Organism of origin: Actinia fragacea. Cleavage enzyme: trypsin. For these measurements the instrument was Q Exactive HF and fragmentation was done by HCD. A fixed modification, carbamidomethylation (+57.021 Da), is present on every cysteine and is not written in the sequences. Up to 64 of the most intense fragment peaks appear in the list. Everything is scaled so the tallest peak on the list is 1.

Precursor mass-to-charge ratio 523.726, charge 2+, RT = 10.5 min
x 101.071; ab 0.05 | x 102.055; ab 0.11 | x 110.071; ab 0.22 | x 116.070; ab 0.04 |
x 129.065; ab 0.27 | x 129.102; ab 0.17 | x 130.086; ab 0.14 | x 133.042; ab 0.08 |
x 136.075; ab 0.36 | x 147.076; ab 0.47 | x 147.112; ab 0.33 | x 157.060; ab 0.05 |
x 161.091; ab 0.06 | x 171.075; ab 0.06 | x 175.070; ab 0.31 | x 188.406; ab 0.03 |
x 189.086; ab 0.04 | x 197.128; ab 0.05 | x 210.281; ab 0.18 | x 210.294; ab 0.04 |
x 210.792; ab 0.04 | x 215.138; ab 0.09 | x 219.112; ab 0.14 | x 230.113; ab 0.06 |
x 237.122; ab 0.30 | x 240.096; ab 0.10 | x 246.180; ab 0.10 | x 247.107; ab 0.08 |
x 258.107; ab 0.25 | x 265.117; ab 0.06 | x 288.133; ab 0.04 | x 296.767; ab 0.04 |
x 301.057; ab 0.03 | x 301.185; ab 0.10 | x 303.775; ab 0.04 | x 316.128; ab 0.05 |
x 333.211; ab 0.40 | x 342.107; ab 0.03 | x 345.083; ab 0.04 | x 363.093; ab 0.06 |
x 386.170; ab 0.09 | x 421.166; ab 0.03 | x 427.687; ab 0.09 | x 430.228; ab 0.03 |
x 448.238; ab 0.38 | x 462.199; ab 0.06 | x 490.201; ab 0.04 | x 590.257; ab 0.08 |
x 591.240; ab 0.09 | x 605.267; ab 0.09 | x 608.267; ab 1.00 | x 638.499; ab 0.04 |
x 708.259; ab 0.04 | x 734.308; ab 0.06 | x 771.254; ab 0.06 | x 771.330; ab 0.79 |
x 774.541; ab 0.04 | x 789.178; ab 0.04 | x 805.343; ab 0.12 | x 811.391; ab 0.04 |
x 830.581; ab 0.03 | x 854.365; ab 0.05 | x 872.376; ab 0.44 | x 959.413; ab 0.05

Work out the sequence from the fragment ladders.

For the precursor at m/z 523.726 in charge state 2+, the neutral mass is 1045.437 Da.

For the y series, read from the C-terminus and start from water plus a proton (19.018):
y1 147.112: +128.094 = K
y2 246.180: +99.068 = V
y3 333.211: +87.031 = S
y4 448.238: +115.027 = a gap consistent with D
y5 608.267: +160.029 = C(+57.02)
y6 771.330: +163.063 = Y
y7 872.376: +101.046 = T
y8 959.413: +87.037 = S
MH+ - last y ion: 87.03 = S

Together the steps give SSTYC{115.027}SVK, with each open stretch written as its mass.

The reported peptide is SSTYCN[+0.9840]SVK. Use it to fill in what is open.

115.027 Da is N[+0.9840], whose residues add up to 115.027.
The peptide's calculated mass is 1045.439 Da.

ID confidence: 0.99
Peak identities: 129.102 y1-H2O; 130.086 y1-NH3; 133.042 imm. C(cam); 136.075 imm. Y; 147.076 a2; 147.112 y1; 157.060 b2-H2O; 161.091 ST-CO internal; 171.075 ST-H2O internal; 175.070 b2; 189.086 ST internal; 237.122 TY-CO internal; 246.180 y2; 247.107 TY-H2O internal; 258.107 b3-H2O; 265.117 TY internal; 333.211 y3; 345.083 CN[+0.9840]S-H2O internal; 363.093 CN[+0.9840]S internal; 386.170 y6^2+; 421.166 b4-H2O; 427.687 y7-H2O^2+; 430.228 y4-H2O; 448.238 y4; 590.257 y5-H2O; 591.240 y5-NH3; 608.267 y5; 771.330 y6; 854.365 y7-H2O; 872.376 y7; 959.413 y8